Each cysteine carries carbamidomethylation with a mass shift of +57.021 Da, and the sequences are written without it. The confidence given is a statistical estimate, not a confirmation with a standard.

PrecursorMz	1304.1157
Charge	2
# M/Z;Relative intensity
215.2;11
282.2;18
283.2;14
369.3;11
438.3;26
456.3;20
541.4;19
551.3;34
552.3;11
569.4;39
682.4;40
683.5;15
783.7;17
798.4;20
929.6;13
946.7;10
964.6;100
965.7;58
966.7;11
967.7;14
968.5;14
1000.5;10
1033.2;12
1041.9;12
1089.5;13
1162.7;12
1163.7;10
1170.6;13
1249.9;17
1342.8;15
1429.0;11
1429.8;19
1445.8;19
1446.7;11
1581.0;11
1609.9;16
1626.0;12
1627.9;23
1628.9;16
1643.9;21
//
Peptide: SN(+0.98)SSGNLHMAGLTASP(+15.99)TPPSSSIITY
Est. probability: 40%
Other contenders: SN(+0.98)SSGNLHM(+15.99)AGLTASPTPPSSSIITY [25%]; SNSSGN(+0.98)LHM(+15.99)AGLTASPTPPSSSIITY [20%]
From protein: Serine/threonine-protein kinase tousled-like 1 (TLK1, Q9UKI8)
Annotation under the best match: 283.2 = y2, 683.5 = y6, 798.4 = b8, 929.6 = b9, 946.7 = y9-H2O, 964.6 = y9, 965.7 = y9 13C, 1000.5 = b10, 1170.6 = b12, 1342.8 = b14, 1429.8 = b15, 1643.9 = b17

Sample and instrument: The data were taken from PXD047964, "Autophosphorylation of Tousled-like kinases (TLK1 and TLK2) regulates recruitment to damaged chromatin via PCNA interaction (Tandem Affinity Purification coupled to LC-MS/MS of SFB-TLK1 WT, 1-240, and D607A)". organism=Homo sapiens. Sample conditions: strain: HEK293T; material: cells; treatment: tandem affinity purification with SFB-TLK1 bait; extract: streptavidin and S-protein affinity purified complexes. Digestion protease: trypsin. MS used: Orbitrap Fusion Lumos. Expect fragment mass errors of up to 0.5 m/z.